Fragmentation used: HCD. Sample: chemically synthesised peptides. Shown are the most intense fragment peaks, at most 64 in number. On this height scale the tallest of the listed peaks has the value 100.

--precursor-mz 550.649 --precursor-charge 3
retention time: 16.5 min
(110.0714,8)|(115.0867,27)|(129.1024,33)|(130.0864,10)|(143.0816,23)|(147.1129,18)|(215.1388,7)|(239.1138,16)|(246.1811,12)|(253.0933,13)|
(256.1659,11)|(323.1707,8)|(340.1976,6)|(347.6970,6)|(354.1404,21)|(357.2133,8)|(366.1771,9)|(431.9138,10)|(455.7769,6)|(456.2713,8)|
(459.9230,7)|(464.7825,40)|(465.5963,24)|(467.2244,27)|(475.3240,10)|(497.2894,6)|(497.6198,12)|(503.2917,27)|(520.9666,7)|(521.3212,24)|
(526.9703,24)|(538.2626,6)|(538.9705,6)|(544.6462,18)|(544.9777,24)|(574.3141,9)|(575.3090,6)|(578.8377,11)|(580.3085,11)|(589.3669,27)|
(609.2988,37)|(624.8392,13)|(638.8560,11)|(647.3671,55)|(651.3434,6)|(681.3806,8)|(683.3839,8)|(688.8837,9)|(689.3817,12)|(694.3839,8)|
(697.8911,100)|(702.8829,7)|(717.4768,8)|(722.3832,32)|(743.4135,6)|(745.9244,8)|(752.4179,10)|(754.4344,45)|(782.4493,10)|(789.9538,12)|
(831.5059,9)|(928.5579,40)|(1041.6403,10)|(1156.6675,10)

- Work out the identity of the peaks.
  147.1129 = y1 +K | 246.1811 = y2 +V | 475.3240 = y4 +TK | 589.3669 = y5 +N | 831.5059 = y7 +NK | 928.5579 = y8 +P | 464.7825 = y8 2+ | 1041.6403 = y9 +I | 521.3212 = y9 2+ | 1156.6675 = y10 +D | 578.8377 = y10 2+ | 647.3671 = y11 2+ +H | 697.8911 = y12 2+ +T | 465.5963 = y12 3+ | 754.4344 = y13 2+ +I | 503.2917 = y13 3+ | 789.9538 = y14 2+ +A | 526.9703 = y14 3+ | 143.0816 = b2 +AA | 256.1659 = b3 +I | 357.2133 = b4 +T | 609.2988 = b6 +HD | 722.3832 = b7 +I | 702.8829 = b13 2+ | 752.4179 = b14 2+ +V | 129.1024 = y1-H2O | 130.0864 = y1-NH3 | 455.7769 = y8-H2O 2+ | 456.2713 = y8-NH3 2+ | 638.8560 = y11-NH3 2+ | 688.8837 = y12-H2O 2+ | 689.3817 = y12-NH3 2+ | 745.9244 = y13-NH3 2+ | 743.4135 = b14-H2O 2+ | 115.0867 = a2 | 694.3839 = a7 | 544.6462 = parent-H2O 3+ | 544.9777 = parent-NH3 3+ | 215.1388 = internal-IT | 239.1138 = internal-TH | 253.0933 = internal-HD | 340.1976 = internal-PNK | 354.1404 = internal-THD | 366.1771 = internal-HDI | 467.2244 = internal-ITHD | 683.3839 = internal-PNKNTK | 110.0714 = Imm-H

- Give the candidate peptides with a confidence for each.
  AAITHDIPNKNTKVK
Probability: 99%